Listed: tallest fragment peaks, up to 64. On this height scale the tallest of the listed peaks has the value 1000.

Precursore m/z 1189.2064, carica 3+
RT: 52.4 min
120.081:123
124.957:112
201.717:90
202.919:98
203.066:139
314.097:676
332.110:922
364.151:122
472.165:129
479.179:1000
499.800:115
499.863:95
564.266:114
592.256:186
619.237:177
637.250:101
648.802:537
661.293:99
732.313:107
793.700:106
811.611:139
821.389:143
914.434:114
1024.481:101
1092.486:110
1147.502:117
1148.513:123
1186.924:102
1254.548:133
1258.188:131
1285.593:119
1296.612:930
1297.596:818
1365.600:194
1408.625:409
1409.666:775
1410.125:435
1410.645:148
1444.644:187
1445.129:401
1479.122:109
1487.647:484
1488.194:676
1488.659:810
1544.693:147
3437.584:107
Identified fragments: y11 1296.612 | y11++ 648.802 | y12 1409.666 | y14++ 821.389 | y16++ 914.434 | y24++ 1408.625 | y26++ 1487.647 | b2 203.066 | b3 332.110 | b4 479.179 | b5 592.256 | y26-NH3++ 1479.122 | b3-H2O 314.097 | b6-H2O 661.293 | b7-H2O 732.313 | a5 564.266 | imm(F) 120.081
Candidate: DSEFISASC[Carbamidomethyl]EQQQDISVMTIPEHSDINDLEK
Confidence in the match: 0.90
Mods: carbamidomethylation on C9 | Formula: C148H233N39O59S2 | Monoisotopic mass: 3564.5872 Da | Cleavages seen: 9 of 30 | Protein match: DNA-binding protein RFX7 (RFX7, Q2KHR2) | Location: 788-818 | Organism: Homo sapiens

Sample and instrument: The sample originates from Homo sapiens. The sample: strain: HEK293T; medium: DMEM with 10% fetal calf serum and 2 mM glutamine; method: Q Exactive, HCD, label-free. For digestion, trypsin was used. Precursor fragmentation: HCD.